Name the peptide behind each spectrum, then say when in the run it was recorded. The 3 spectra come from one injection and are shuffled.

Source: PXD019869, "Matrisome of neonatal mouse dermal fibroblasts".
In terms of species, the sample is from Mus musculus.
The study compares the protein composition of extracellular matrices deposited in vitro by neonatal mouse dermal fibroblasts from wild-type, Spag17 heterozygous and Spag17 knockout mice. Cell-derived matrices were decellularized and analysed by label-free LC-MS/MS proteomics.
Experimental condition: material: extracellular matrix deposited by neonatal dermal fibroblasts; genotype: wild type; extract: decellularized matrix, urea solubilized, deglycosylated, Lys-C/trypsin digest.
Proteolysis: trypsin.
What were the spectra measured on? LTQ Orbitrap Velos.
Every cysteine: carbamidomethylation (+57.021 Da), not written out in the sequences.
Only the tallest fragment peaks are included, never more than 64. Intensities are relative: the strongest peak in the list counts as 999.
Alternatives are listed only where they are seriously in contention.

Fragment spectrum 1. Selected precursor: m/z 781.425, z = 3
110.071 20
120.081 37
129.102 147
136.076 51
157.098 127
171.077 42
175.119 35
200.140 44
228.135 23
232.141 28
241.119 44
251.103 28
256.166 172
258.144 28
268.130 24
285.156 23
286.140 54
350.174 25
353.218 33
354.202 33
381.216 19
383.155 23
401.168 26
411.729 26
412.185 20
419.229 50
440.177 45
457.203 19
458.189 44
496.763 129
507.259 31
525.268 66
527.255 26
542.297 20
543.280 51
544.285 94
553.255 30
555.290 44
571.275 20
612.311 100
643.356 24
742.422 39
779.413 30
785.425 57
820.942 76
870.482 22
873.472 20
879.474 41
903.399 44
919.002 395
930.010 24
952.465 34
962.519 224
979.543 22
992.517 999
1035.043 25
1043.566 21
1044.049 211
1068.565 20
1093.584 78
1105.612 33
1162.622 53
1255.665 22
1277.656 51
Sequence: [Carbamyl]-IVYSPVAGTRPSESIVVPGNTR
Reliability: fairly confident
Alternatives: -
Fragment annotation:
110.071 20 ?
120.081 37 ?
129.102 147 a1+
136.076 51 imm. Y
157.098 127 b1+
171.077 42 ?
175.119 35 y1+
200.140 44 ?
228.135 23 internal VAG
232.141 28 ?
241.119 44 ?
251.103 28 internal YS
256.166 172 b2+
258.144 28 ?
268.130 24 ?
285.156 23 ?
286.140 54 ?
350.174 25 internal VYS
353.218 33 internal VVPG
354.202 33 ?
381.216 19 ?
383.155 23 ?
401.168 26 internal PSES
411.729 26 ?
412.185 20 ?
419.229 50 b3+
440.177 45 ?
457.203 19 ?
458.189 44 ?
496.763 129 ?
507.259 31 ?
525.268 66 ?
527.255 26 y5-NH3+
542.297 20 ?
543.280 51 ?
544.285 94 y5+
553.255 30 ?
555.290 44 ?
571.275 20 ?
612.311 100 ?
643.356 24 y6+
742.422 39 y7+
779.413 30 ?
785.425 57 y15++
820.942 76 y16++
870.482 22 y17++
873.472 20 ?
879.474 41 ?
903.399 44 ?
919.002 395 y18++
930.010 24 ?
952.465 34 ?
962.519 224 y19++
979.543 22 ?
992.517 999 ?
1035.043 25 y20-H2O++
1043.566 21 ?
1044.049 211 y20++
1068.565 20 ?
1093.584 78 y21++
1105.612 33 ?
1162.622 53 ?
1255.665 22 y12+
1277.656 51 ?
Recorded at 68.3 min

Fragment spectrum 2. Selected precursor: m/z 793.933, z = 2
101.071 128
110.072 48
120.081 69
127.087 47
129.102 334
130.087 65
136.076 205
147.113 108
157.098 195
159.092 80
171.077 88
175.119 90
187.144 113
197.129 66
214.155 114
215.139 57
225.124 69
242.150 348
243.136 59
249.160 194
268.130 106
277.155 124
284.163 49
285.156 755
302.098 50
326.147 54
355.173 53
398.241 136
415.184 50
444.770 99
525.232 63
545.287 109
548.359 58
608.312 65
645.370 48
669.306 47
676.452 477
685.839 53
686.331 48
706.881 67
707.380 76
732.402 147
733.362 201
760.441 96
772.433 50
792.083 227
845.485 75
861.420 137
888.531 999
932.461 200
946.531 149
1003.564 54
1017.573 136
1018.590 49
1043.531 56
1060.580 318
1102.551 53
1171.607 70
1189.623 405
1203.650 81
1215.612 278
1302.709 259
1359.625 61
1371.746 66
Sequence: [Carbamyl]-IQIEGDPDFRLIK
Reliability: fairly confident
Alternatives: -
Fragment annotation:
101.071 128 imm. Q
110.072 48 ?
120.081 69 imm. F
127.087 47 ?
129.102 334 a1+
130.087 65 y1-NH3+
136.076 205 ?
147.113 108 y1+
157.098 195 b1+
159.092 80 ?
171.077 88 ?
175.119 90 ?
187.144 113 ?
197.129 66 ?
214.155 114 internal QI-CO
215.139 57 internal IE-CO
225.124 69 internal IE-H2O
242.150 348 internal QI
243.136 59 internal IE
249.160 194 ?
268.130 106 b2-NH3+
277.155 124 ?
284.163 49 ?
285.156 755 b2+
302.098 50 internal EGD
326.147 54 ?
355.173 53 ?
398.241 136 b3+
415.184 50 internal IEGD
444.770 99 y7++
525.232 63 ?
545.287 109 ?
548.359 58 ?
608.312 65 ?
645.370 48 ?
669.306 47 ?
676.452 477 y5+
685.839 53 ?
686.331 48 ?
706.881 67 y12-H2O++
707.380 76 y12-NH3++
732.402 147 ?
733.362 201 ?
760.441 96 ?
772.433 50 ?
792.083 227 ?
845.485 75 ?
861.420 137 ?
888.531 999 y7+
932.461 200 ?
946.531 149 ?
1003.564 54 y8+
1017.573 136 ?
1018.590 49 ?
1043.531 56 ?
1060.580 318 y9+
1102.551 53 ?
1171.607 70 y10-H2O+
1189.623 405 y10+
1203.650 81 ?
1215.612 278 ?
1302.709 259 y11+
1359.625 61 ?
1371.746 66 ?
Recorded at 78.7 min

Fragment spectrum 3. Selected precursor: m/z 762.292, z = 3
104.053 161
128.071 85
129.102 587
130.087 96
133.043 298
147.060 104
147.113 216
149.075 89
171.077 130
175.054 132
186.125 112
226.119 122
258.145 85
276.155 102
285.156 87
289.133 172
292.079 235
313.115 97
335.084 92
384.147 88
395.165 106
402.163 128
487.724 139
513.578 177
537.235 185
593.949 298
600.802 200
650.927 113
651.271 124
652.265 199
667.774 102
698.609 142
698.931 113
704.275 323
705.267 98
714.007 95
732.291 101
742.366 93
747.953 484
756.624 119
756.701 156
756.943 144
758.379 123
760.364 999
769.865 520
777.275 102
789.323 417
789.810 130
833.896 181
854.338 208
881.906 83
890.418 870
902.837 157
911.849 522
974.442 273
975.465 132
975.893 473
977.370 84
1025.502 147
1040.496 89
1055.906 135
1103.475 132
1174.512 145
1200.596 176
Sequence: [Carbamyl]-MCKDEDECAEGKHDCTEK
Reliability: fairly confident
Alternatives: -
Fragment annotation:
104.053 161 imm. M
128.071 85 ?
129.102 587 y1-H2O+
130.087 96 y1-NH3+
133.043 298 imm. C(cam)
147.060 104 a1+
147.113 216 y1+
149.075 89 ?
171.077 130 ?
175.054 132 b1+
186.125 112 ?
226.119 122 ?
258.145 85 y2-H2O+
276.155 102 y2+
285.156 87 ?
289.133 172 ?
292.079 235 ?
313.115 97 ?
335.084 92 b2+
384.147 88 ?
395.165 106 y6++
402.163 128 ?
487.724 139 y8++
513.578 177 ?
537.235 185 y4+
593.949 298 ?
600.802 200 ?
650.927 113 ?
651.271 124 ?
652.265 199 y5+
667.774 102 y11++
698.609 142 ?
698.931 113 ?
704.275 323 y17+++
705.267 98 ?
714.007 95 ?
732.291 101 y12++
742.366 93 ?
747.953 484 ?
756.624 119 precursor-NH3+++
756.701 156 ?
756.943 144 ?
758.379 123 ?
760.364 999 ?
769.865 520 ?
777.275 102 ?
789.323 417 y6+
789.810 130 y13++
833.896 181 ?
854.338 208 y14++
881.906 83 ?
890.418 870 ?
902.837 157 y15-H2O++
911.849 522 y15++
974.442 273 y8+
975.465 132 ?
975.893 473 y16++
977.370 84 ?
1025.502 147 ?
1040.496 89 ?
1055.906 135 y17++
1103.475 132 y9+
1174.512 145 y10+
1200.596 176 ?
Recorded at 14.3 min